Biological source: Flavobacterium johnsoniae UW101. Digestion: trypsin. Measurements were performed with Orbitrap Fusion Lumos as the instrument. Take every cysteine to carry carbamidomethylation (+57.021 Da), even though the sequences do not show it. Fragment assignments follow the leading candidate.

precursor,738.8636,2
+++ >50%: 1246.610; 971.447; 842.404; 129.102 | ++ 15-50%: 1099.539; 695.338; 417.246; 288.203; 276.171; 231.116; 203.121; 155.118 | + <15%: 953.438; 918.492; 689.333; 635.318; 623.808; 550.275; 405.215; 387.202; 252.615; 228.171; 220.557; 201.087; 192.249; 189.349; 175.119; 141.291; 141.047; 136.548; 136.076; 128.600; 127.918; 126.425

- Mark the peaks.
  - 175.119: y1 +R
- 288.203: y2 +L
- 417.246: y3 +E
- 695.338: y5 +YD
- 842.404: y6 +F
- 971.447: y7 +E
- 1099.539: y8 +K
- 550.275: y8++
- 1246.610: y9 +F
- 623.808: y9++
- 689.333: y10++ +M
- 231.116: b2 +VM
- 635.318: b5 +FKE
- 953.438: y7-H2O
- 203.121: a2
- 276.171: FK internal
- 387.202: FKE-H2O internal
- 405.215: FKE internal
- 136.076: immonium Y

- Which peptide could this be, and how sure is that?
  VMFKEFYDELR
Estimated confidence: 0.99